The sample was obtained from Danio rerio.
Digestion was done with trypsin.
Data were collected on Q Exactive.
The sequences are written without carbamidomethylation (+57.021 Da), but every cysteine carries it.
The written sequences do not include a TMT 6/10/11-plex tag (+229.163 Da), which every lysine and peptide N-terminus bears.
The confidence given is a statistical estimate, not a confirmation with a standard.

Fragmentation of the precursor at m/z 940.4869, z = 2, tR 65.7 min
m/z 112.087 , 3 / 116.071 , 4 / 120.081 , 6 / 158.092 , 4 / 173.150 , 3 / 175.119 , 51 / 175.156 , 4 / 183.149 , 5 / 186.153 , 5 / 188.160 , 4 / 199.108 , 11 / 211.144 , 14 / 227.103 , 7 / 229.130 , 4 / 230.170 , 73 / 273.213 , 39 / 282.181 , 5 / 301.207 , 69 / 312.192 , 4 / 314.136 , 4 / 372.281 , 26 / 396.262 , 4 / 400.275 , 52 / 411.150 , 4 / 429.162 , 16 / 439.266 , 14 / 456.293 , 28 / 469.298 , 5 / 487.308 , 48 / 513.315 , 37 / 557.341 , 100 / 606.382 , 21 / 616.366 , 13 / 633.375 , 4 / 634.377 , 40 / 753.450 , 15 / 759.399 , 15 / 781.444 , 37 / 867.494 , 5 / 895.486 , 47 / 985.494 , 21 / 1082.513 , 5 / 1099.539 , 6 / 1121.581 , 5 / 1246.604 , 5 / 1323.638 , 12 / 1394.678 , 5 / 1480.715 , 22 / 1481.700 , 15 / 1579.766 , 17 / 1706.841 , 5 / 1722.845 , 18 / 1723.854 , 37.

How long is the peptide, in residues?
Number of residues: 15.

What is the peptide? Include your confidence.
AVSFFNPESDTPLAR, probability 0.99

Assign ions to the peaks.
175.12 (y1), 456.29 (y4), 557.34 (y5), 759.40 (y7), 985.49 (y9), 1099.54 (y10), 1246.60 (y11), 1480.72 (y13), 1579.77 (y14), 301.21 (b1), 400.28 (b2), 487.31 (b3), 634.38 (b4), 781.44 (b5), 895.49 (b6), 1121.58 (b8), 1323.64 (b10), 158.09 (y1-NH3), 229.13 (y2-NH3), 439.27 (y4-NH3), 1082.51 (y10-NH3), 469.30 (b3-H2O), 616.37 (b4-H2O), 273.21 (a1), 372.28 (a2), 606.38 (a4), 753.45 (a5), 867.49 (a6), 183.15 (internal-PL-CO), 199.11 (internal-TP), 211.14 (internal-PL), 227.10 (internal-PE), 282.18 (internal-PLA), 312.19 (internal-TPL), 314.14 (internal-PES), 429.16 (internal-PESD), 112.09 (imm(R-NH3)), 120.08 (imm(F)), 230.17 (intact tag)

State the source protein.
Probable ATP-dependent RNA helicase DDX4 isoform X1 (ddx4, A0AC58GIH0), residues 709 to 723.

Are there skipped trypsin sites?
The peptide contains none.

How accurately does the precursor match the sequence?
The expected m/z is 940.4912, making the error -4.6 ppm.

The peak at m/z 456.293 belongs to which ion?
For m/z 456.293, the assignment is y4: the last 4 residues (PLAR), charge 1+.